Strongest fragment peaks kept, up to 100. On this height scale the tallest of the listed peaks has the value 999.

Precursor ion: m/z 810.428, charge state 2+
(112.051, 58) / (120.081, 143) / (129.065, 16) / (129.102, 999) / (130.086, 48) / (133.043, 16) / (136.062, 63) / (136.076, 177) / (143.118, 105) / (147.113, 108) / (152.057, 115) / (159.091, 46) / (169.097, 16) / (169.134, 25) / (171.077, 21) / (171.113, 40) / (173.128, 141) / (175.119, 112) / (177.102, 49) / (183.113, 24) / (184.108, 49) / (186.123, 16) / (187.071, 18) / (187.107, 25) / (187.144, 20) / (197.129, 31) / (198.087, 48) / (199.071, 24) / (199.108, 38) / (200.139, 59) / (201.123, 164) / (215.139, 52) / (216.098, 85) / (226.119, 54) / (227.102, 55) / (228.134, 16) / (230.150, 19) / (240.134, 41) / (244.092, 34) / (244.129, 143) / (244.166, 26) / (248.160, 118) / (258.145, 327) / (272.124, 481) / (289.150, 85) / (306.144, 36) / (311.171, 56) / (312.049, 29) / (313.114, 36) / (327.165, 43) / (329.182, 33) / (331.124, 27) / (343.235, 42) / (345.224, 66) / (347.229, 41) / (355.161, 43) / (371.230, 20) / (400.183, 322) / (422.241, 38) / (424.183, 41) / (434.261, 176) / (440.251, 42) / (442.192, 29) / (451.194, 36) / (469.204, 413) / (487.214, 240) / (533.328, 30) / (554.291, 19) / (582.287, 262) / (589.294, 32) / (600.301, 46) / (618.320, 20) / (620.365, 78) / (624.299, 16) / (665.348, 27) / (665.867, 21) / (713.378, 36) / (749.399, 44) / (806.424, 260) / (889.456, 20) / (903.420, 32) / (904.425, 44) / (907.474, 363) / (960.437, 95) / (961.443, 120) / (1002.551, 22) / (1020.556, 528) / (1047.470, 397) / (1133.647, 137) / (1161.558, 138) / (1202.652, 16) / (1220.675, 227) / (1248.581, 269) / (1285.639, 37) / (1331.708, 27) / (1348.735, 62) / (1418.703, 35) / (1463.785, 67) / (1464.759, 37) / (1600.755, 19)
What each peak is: y1 +K (147.113); y2 +T (248.160); y3 +V (347.229); y4 +S (434.261); y5 +V (533.328); y6 +S (620.365); y7 +E (749.399); y8 +G (806.424); y9 +T (907.474); y10 +L (1020.556); y11 +I (1133.647); y12 +S (1220.675); y13 +Q (1348.735); b2 +[Carbamidomethyl]-VD (272.124); b3 +Q (400.183); b4 +S (487.214); b5 +I (600.301); b6 +L (713.378); y1-NH3 (130.086); y2-H2O (230.150); y9-H2O (889.456); y10-H2O (1002.551); y12-H2O (1202.652); y13-NH3 (1331.708); y13-H2O^2+ (665.867); b4-H2O (469.204); b5-H2O (582.287); a1 (129.102); a2 (244.129); SV-H2O internal (169.097); SI-CO internal (173.128); SI-H2O internal (183.113); GE internal (187.071); SV internal (187.107); LT-CO internal (187.144); LT-H2O internal (197.129); QS-H2O internal (198.087); SI internal (201.123); LT internal (215.139); QS internal (216.098); DQ internal (244.092); QSI-H2O internal (311.171); DQS-H2O internal (313.114); QSI internal (329.182); DQS internal (331.124)
Leading candidate: [Carbamidomethyl]-VDQSILTGESVSVTK (moderate)
Neutral mass: 1618.841 Da

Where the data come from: Organism(s): Mus musculus. Experimental condition: strain: NOD; material: pancreatic islets. Digestion was done with trypsin. Instrument: timsTOF. Where isotope peaks gave a fragment's charge, it was converted to its singly charged m/z.